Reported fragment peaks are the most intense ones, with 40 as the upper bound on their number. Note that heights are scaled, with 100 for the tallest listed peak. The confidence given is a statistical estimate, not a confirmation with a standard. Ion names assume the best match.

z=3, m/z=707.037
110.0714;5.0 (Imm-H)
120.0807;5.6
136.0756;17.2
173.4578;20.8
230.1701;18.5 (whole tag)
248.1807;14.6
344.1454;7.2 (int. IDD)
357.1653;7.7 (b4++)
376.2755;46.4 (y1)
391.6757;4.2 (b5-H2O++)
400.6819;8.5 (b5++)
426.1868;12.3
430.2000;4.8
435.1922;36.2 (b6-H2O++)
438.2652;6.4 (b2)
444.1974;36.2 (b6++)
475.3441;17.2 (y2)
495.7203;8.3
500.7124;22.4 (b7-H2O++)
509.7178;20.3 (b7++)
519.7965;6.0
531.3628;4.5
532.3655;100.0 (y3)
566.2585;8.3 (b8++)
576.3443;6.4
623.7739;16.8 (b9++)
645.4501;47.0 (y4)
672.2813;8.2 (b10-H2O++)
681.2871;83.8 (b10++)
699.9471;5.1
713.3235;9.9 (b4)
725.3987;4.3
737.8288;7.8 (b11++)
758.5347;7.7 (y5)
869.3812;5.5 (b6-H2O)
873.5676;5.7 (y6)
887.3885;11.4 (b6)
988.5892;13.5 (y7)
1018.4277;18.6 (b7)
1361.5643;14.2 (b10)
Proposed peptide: (+229.16)-AHC(+57.02)DSSMIDDLLGVK(+229.16)
ID confidence: 99%
Mods: a TMT 6/10/11-plex tag on the N-terminus, carbamidomethylation on C3 and a TMT 6/10/11-plex tag on K15
Formula: C84[13C]8H153N21[15N]2O29S2
Theoretical neutral mass: 2118.0855 Da
Matched intensity: 84%
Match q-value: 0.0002
Protein match: Outer dynein arm-docking complex subunit 1 (ODAD1, Q96M63)
Protein positions: 385-399
Taxon: Homo sapiens
Neutral mass: 2118.089 Da
Order not shown by the fragments: A1-H2, C3-D4

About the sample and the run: Organism(s): Homo sapiens. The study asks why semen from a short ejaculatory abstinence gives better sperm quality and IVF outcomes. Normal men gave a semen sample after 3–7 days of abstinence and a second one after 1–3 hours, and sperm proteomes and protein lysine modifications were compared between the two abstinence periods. Enzyme: trypsin. Fragmentation by HCD; spectra measured on Orbitrap Fusion.